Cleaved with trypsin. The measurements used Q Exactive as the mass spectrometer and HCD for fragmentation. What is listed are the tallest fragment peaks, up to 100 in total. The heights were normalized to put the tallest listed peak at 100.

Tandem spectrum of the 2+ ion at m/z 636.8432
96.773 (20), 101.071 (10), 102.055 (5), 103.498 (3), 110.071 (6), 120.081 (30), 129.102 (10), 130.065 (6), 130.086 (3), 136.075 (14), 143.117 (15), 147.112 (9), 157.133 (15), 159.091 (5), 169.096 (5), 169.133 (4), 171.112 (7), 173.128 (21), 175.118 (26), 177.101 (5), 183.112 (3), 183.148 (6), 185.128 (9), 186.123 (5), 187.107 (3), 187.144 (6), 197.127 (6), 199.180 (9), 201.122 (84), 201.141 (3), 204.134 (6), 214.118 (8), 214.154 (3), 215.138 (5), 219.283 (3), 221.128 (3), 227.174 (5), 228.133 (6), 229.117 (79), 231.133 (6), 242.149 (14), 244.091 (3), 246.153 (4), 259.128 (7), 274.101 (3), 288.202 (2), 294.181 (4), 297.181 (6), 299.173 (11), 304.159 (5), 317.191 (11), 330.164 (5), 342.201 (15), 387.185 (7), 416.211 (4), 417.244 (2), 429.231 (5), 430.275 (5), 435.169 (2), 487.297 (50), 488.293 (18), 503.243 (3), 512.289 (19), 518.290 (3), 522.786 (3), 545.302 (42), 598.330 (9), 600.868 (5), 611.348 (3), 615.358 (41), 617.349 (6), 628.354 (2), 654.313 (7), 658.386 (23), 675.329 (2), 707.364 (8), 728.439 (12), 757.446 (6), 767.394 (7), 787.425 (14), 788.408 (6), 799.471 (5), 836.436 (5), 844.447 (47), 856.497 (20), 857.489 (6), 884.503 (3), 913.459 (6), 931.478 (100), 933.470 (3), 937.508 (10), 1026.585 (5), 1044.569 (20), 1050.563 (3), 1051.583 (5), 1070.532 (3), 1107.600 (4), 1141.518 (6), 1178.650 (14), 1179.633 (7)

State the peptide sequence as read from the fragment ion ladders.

The 2+ precursor ion, m/z 636.8432, has neutral mass 1271.672 Da.

We read the y series from the C-terminus, starting from water plus a proton (19.018):
y1 175.118: +156.100 = R
y2 304.159: +129.041 = E
y3 417.244: +113.085 = L/I
y? 545.302: +128.058 = a gap, perhaps Q, or A + G
y? 658.386: +113.084 = L/I
y? 787.425: +129.039 = E
y? 844.447: +57.022 = G
y? 931.478: +87.031 = S
y? 1044.569: +113.091 = L/I
Mass difference, last y ion to MH+: 228.11 = a gap, perhaps D + L/I, or E + V, or M + P

We read the b series from the N-terminus, starting from a proton (1.007):
b2 229.117: +228.110 = a gap, perhaps D + L/I, or E + V, or M + P
b3 342.201: +113.084 = L/I
b4 429.231: +87.030 = S

These singly charged ions give only part of the sequence: [228.110 Da]LSGEL[128.058 Da]LER. Leu and Ile weigh the same, so both are written L.

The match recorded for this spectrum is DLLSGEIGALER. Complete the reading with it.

228.110 = DL (calculated 228.111)
128.058 = GA (calculated 128.059)
Total: 1271.672 Da calculated, 1271.672 Da from the precursor.

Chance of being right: 99%
Annotated peaks: 102.06 = immonium E; 143.12 = int. IG-CO; 157.13 = int. AL-CO; 171.11 = int. IG; 175.12 = y_1; 185.13 = int. AL; 199.18 = int. LL-CO; 201.12 = a_2; 227.17 = int. LL; 229.12 = b_2; 242.15 = int. IGA; 274.10 = int. SGE; 304.16 = y_2; 342.20 = b_3; 387.19 = int. LSGE; 417.24 = y_3; 429.23 = b_4; 522.79 = y_10²⁺; 545.30 = y_5; 658.39 = y_6; 767.39 = b_8-H2O; 787.43 = y_7; 844.45 = y_8; 931.48 = y_9; 1044.57 = y_10